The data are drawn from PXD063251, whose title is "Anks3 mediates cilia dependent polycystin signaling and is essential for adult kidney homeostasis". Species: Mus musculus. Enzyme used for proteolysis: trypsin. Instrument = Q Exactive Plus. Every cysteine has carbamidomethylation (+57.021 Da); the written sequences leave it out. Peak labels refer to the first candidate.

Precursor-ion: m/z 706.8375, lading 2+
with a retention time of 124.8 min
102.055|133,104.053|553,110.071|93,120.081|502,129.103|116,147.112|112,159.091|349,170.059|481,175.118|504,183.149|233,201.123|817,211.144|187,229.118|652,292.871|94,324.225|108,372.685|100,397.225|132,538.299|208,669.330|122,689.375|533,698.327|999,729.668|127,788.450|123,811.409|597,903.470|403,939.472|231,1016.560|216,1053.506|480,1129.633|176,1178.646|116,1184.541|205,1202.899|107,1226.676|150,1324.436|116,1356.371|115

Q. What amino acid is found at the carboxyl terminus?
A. That is arginine (R).

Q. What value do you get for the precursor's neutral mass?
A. First m/z − 1.00728, then × 2: 1411.660 Da.

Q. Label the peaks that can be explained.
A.
104.053,imm M
175.118,y1
201.123,a2
229.118,b2
538.299,y4
698.327,y5
811.409,y6
939.472,y7
1053.506,y8
1184.541,y9

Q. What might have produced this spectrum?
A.
  DLMNQLCTYVR - 99%

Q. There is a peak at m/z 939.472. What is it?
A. m/z 939.472: y7, the last 7 residues (QLCTYVR), charge 1+.

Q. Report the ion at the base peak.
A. The peak at m/z 698.327 is y5: the last 5 residues (CTYVR), charge 1+.